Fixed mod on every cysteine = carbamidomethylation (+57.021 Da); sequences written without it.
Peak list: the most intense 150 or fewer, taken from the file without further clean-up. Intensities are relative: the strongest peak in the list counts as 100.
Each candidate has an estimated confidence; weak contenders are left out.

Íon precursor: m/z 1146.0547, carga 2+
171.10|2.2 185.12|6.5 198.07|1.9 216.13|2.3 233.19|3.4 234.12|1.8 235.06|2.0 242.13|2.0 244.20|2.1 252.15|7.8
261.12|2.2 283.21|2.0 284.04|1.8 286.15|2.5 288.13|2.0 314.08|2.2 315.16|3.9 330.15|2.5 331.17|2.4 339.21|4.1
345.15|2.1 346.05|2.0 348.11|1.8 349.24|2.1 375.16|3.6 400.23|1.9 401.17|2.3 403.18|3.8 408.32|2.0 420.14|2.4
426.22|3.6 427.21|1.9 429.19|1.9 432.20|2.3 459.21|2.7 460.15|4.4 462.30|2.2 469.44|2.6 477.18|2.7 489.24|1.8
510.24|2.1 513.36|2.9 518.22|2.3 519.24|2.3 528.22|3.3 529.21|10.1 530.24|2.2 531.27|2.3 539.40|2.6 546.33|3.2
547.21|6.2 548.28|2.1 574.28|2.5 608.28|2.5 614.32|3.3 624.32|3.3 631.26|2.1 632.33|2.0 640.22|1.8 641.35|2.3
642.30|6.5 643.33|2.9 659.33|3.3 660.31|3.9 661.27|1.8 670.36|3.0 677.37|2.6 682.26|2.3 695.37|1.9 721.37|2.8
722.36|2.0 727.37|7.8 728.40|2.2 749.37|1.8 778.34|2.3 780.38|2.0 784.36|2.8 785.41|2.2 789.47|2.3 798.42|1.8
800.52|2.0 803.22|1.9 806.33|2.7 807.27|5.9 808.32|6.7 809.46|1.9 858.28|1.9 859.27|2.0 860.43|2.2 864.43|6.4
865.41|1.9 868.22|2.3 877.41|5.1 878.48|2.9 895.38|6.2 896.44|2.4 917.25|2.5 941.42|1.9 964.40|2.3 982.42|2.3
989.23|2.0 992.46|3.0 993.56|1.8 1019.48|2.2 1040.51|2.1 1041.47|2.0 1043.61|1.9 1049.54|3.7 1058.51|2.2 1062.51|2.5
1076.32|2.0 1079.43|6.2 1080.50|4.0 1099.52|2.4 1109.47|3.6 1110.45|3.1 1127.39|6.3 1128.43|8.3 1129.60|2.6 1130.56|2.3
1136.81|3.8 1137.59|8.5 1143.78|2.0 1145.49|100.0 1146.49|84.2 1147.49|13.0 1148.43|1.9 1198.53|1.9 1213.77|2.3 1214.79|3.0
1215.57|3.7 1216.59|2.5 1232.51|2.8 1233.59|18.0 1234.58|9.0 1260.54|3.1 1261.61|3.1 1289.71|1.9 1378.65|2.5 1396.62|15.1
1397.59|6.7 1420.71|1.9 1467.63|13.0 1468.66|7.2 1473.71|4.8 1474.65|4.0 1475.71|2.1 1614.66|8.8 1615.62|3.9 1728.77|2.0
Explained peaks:
m/z 252.15: y2 +PK(+8)
m/z 339.21: y3 +S
m/z 426.22: y4 +S
m/z 539.40: y5 +L
m/z 670.36: y6 +M
m/z 727.37: y7 +G
m/z 864.43: y8 +H
m/z 992.46: y10 +GA
m/z 1049.54: y11 +G
m/z 1233.59: y13 +SP
m/z 1396.62: y14 +Y
m/z 1467.63: y15 +A
m/z 1614.66: y16 +F
m/z 808.32: y16^2
m/z 216.13: b2 +QS
m/z 420.14: b4 +FG
m/z 477.18: b5 +G
m/z 677.37: b7 +SL
m/z 895.38: b9 +FA
m/z 1058.51: b10 +Y
m/z 1215.57: y13-H2O
m/z 1378.65: y14-H2O
m/z 198.07: b2-H2O
m/z 345.15: b3-H2O
m/z 403.18: b4-NH3
m/z 459.21: b5-H2O
m/z 460.15: b5-NH3
m/z 547.21: b6-NH3
m/z 659.33: b7-H2O
m/z 660.31: b7-NH3
m/z 806.33: b8-H2O
m/z 807.27: b8-NH3
m/z 877.41: b9-H2O
m/z 1040.51: b10-H2O
m/z 1127.39: b11-H2O
m/z 1128.43: b11-NH3
m/z 548.28: b6-NH3 isotope
m/z 661.27: b7-NH3 isotope
m/z 728.40: y7 isotope
m/z 865.41: y8 isotope
m/z 896.44: b9 isotope
m/z 993.56: y10 isotope
m/z 1234.58: y13 isotope
m/z 1397.59: y14 isotope
m/z 1468.66: y15 isotope
m/z 1615.62: y16 isotope
Potential peptides:
1. QSFGGSLFAYSPGGAHGMLSSPK(+8), 99%
Formula: C96[13C]6H151N25[15N]2O31S
Calculated mass: 2290.0932 Da
Precursor error: +0.7 ppm
Share of listed intensity explained: 33%
Bonds covered: 16 of 22
Species: Homo sapiens
Precursor neutral mass: 2290.095 Da
Order taken from the database: Q1-S2, F3-G4, S6-L7, S11-P12, G14-A15, P22-K23

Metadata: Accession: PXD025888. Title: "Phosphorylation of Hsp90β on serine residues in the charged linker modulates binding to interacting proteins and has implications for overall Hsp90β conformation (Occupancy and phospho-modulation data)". Sample organism: Homo sapiens. MS/MS acquired on Orbitrap Fusion. Fragments were measured at unit resolution, so match them within 0.5 m/z.